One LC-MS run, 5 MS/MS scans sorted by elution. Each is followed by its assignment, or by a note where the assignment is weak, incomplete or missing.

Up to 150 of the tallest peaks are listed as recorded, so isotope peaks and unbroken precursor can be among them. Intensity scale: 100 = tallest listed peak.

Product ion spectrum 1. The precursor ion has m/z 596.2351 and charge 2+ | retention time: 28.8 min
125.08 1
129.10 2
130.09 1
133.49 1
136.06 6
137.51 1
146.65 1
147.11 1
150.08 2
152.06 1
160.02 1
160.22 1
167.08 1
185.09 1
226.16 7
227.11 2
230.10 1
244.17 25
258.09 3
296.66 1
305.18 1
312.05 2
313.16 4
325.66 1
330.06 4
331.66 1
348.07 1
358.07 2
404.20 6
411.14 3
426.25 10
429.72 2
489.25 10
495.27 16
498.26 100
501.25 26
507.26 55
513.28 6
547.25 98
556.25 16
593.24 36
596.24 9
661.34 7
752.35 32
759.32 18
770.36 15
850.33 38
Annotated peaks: 129.10 [y1-H2O]; 130.09 [y1-NH3]; 147.11 [y1]; 226.16 [y2-H2O]; 227.11 [b2-NH3]; 230.10 [internal PC(+57.02)-CO]; 244.17 [y2]; 258.09 [internal PC(+57.02)]; 313.16 [b3-H3PO4]; 404.20 [y3]; 411.14 [b3]; 426.25 [b4-H3PO4]; 501.25 [y4]; 547.25 [prec-H3PO4 2+]; 593.24 [b5-H3PO4]; 596.24 [prec 2+]; 850.33 [b7-H3PO4]
Matches: {"SRS(+79.97)IS(+79.97)PC(+57.02)PK": "55%", "S(+79.97)RSIS(+79.97)PC(+57.02)PK": "45%"}
Localization is not certain.
Protein: Serine/arginine repetitive matrix protein 2 (Srrm2, Q8BTI8)

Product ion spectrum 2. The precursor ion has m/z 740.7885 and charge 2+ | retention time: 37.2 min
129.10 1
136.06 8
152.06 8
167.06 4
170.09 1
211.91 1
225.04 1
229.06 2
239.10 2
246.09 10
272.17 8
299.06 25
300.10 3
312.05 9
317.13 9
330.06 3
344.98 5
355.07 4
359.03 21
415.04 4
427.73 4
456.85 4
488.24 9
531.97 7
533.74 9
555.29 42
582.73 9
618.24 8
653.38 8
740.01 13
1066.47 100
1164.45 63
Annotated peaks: 229.06 [b2-NH3]; 246.09 [b2]; 272.17 [y2]; 300.10 [b3-NH3]; 317.13 [b3]; 533.74 [y11-H3PO4 2+]; 555.29 [y5]; 582.73 [y11 2+]; 618.24 [y12 2+]; 1066.47 [y11-H3PO4]; 1164.45 [y11]
Matches: {"NMAPGAGC(+57.02)S(+79.97)PGEPR": "90%"}
Matched intensity: 65%
Protein: 182 kDa tankyrase-1-binding protein (Tnks1bp1, P58871)

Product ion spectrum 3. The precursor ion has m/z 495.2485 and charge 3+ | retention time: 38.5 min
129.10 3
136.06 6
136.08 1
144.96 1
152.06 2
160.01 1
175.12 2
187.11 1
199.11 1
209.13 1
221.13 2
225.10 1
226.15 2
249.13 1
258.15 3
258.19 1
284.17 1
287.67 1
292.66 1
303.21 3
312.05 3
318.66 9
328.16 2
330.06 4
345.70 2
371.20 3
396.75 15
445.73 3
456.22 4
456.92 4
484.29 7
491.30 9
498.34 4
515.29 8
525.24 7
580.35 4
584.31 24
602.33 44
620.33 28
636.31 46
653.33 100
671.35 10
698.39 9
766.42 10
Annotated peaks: 129.10 [y1-H2O]; 209.13 [b2-NH3]; 226.15 [b2]; 258.15 [y4 2+]; 292.66 [b5-H2O 2+]; 303.21 [y2]; 515.29 [y4]; 525.24 [b9-NH3 2+]; 602.33 [b5]; 620.33 [b11-H3PO4 2+]; 671.35 [y6-H3PO4]; 698.39 [b6-NH3]
Matches: {"KPTFQLSS(+79.97)PDRK": "98%"}
Matched intensity: 30%
Protein: Deoxynucleotidyltransferase terminal-interacting protein 2 (Dnttip2, Q8R2M2)

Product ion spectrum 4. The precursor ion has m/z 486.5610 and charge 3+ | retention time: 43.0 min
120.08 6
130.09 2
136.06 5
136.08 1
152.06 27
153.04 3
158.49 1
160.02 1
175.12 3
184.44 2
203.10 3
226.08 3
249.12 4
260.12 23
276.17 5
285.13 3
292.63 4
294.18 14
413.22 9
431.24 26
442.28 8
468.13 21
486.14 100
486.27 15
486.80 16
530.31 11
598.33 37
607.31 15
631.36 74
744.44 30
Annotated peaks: 120.08 [imm(F)]; 130.09 [y1-NH3]; 276.17 [y2-H2O]; 285.13 [internal HF]; 294.18 [y2]; 431.24 [y3]; 530.31 [y4]; 631.36 [y5]; 744.44 [y6]
Matches: {"SS(+79.97)SEDKITVHFK": "35%", "S(+79.97)SSEDKITVHFK": "30%", "SSS(+79.97)EDKITVHFK": "25%"}
Localization is not certain.
Protein: Adrenodoxin, mitochondrial (Fdx1, P46656)

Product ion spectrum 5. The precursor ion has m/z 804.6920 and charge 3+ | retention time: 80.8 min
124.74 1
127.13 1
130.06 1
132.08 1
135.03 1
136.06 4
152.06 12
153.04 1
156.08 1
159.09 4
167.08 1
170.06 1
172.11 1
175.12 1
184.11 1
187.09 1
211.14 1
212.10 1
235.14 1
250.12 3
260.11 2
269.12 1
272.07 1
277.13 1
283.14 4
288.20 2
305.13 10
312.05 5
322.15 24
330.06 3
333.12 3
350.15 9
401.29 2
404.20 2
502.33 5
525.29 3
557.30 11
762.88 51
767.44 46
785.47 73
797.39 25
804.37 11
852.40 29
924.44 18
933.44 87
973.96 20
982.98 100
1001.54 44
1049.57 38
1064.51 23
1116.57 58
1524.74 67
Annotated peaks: 159.09 [imm(W)]; 175.12 [y1]; 288.20 [y2]; 322.15 [a2]; 350.15 [b2]; 401.29 [y3]; 502.33 [y4]; 762.88 [y13 2+]; 785.47 [y6]; 797.39 [y14-H3PO4 2+]; 933.44 [y17-H3PO4 2+]; 982.98 [y18-H3PO4 2+]; 1001.54 [y8]; 1064.51 [y19-H3PO4 2+]; 1116.57 [y9]; 1524.74 [y13]
Matches: {"WYVGSQS(+79.97)PSSHDSEPWTILR": "95%"}
Matched intensity: 71%
Protein: Calmodulin-regulated spectrin-associated protein 1 (Camsap1, A2AHC3)

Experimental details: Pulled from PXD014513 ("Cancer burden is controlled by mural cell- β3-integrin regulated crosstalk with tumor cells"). The sample was prepared from Mus musculus. The study asks how beta3-integrin on mural cells (pericytes) controls paracrine crosstalk with tumor cells. Phosphoproteomes were compared between wild-type and beta3-integrin-null pericytes, and between B16F0 melanoma cells treated for 24 hours with conditioned medium from wild-type or beta3-integrin-null pericytes. Lysis in 8 M urea, dilution to 2 M with HEPES, trypsin digestion, Oasis-HLB desalting, TiO2 phosphopeptide enrichment; LC-MS/MS on Q Exactive Plus. The sample: extract: TiO2 phosphopeptide enrichment. Proteins were proteolysed with trypsin. For these measurements the instrument was Q Exactive Plus.